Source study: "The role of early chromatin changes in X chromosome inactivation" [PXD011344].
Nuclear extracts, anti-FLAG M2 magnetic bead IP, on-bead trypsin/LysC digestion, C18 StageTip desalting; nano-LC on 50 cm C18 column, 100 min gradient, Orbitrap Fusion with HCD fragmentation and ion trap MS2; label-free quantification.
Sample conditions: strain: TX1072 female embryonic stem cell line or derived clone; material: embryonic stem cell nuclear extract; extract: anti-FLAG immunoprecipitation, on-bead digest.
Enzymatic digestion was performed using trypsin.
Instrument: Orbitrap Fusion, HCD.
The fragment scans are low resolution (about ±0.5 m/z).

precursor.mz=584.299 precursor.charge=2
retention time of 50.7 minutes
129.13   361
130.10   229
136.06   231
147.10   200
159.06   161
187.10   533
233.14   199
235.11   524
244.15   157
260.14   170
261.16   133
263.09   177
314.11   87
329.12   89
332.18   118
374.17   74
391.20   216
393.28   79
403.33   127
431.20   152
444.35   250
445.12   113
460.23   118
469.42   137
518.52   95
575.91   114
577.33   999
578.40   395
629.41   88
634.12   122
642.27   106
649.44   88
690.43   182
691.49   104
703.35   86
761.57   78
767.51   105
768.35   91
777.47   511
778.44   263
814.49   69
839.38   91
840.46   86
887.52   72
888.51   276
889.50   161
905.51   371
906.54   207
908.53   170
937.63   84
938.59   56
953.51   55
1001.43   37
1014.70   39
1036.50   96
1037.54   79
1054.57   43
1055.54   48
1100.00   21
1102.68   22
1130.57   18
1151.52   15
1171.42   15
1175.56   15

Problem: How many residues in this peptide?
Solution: Peptide length = 10 residues.

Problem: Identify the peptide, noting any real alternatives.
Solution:
- MMQSIPSFVK: secure

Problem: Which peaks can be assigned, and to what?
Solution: y5 = 577.33, a2 = 235.11, y7 = 777.47, y5 isotope = 578.40, y8 = 905.51, y1-H2O = 129.13, y8-NH3 = 888.51, y7 isotope = 778.44, b3 = 391.20, y8 isotope = 906.54, y1 = 147.10, y6 = 690.43, b2 = 263.09, y8-NH3 isotope = 889.50, b4-H2O = 460.23, y6 isotope = 691.49, y9 = 1036.50, y9 isotope = 1037.54, y3 = 393.28, b3-NH3 = 374.17, y8-H2O = 887.52

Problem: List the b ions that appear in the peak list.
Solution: b2 and b3.

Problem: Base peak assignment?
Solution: The signal at m/z 577.33 is annotated y5: the last 5 residues (PSFVK), charge 1+.

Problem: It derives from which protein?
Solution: 2 cell stage variable group member 2A (Tcstv2a, O70616), residues 7 to 16; it is shared, with other genes numbering 4.

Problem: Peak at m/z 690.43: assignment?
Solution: For m/z 690.43, the assignment is y6: the last 6 residues (IPSFVK), charge 1+.